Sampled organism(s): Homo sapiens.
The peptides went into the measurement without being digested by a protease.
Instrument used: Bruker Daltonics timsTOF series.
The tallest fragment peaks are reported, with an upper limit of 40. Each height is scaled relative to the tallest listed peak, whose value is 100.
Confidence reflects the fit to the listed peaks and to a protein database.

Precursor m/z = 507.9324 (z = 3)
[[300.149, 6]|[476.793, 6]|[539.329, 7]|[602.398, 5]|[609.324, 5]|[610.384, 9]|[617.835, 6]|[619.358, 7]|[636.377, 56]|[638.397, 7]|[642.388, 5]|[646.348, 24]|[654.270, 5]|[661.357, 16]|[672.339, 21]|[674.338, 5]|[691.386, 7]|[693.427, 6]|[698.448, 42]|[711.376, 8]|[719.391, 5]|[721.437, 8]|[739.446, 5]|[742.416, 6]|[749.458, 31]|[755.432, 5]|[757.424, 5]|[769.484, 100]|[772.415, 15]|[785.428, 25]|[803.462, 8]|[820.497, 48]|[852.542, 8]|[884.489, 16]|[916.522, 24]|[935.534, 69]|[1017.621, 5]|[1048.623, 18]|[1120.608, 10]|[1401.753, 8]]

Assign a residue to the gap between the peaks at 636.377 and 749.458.
A difference of 113.081 is observed; it matches leucine or isoleucine (L/I), residue mass 113.084.

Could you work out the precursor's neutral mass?
1520.775 Da, obtained as 3 × (m/z − 1.00728).

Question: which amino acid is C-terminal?
That is tyrosine (Y).

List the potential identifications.
TEGDALDALGLKRY, 0.99

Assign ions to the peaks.
y5 636.377; y6 749.458; y7 820.497; y8 935.534; y9 1048.623; y11(2+) 617.835; y12(2+) 646.348; y5-NH3 619.358; y7-NH3 803.462; y11-NH3(2+) 609.324; int(DAL) 300.149
Likely co-fragmented peptide: VM[Oxidation]APRTVLL/2 at m/z 508.30, with b6 672.339; y6 698.448; y7 769.484; b8 884.489; y8 916.522